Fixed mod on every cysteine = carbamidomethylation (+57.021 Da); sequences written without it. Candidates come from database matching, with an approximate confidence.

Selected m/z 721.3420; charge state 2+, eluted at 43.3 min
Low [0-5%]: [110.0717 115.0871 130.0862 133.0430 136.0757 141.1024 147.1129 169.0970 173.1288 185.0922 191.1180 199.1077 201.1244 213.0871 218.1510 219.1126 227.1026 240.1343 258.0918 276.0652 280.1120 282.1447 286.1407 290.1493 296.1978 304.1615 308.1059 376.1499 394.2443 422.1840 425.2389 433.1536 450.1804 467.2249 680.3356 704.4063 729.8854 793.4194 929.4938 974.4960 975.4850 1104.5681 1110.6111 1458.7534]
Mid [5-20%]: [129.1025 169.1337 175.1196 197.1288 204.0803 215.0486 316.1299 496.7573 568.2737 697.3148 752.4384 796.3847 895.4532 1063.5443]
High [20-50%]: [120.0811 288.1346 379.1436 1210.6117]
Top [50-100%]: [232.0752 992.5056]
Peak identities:
992.5056: y8
232.0752: b2
379.1436: b3
1210.6117: y10
120.0811: imm F
1063.5443: y9
796.3847: y6
175.1196: y1
204.0803: a2
568.2737: y4
697.3148: y5
496.7573: y8²⁺
169.1337: int PV-CO
197.1288: int PV
895.4532: y7
450.1804: b4
308.1059: int CF
975.4850: y8-NH3
133.0430: imm C(cam)
422.1840: a4
136.0757: imm Y
280.1120: int CF-CO
296.1978: int PVV
219.1126: int FA
467.2249: y3
974.4960: y8-H2O
169.0970: int AP
425.2389: int PVVE
191.1180: int FA-CO
141.1024: int AP-CO
304.1615: y2
Top hit: ACFAPVVETYER
Reliability: 99%
Mods: only the fixed ones | Elemental formula: C64H96N16O20S | Mass error: -0.9 ppm | Intensity explained: 75% | Bond coverage: 10 of 11 | Source protein: Methyltransferase type 11 domain-containing protein (FRAAL5546, Q0RED1) | Precursor neutral mass: 1440.669 Da

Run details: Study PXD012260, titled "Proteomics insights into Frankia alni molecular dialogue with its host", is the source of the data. The origin of the sample is Frankia alni ACN14a. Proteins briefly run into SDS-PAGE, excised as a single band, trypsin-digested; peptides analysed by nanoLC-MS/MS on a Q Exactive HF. The sample: strain: ACN14a. The proteins were cleaved with trypsin.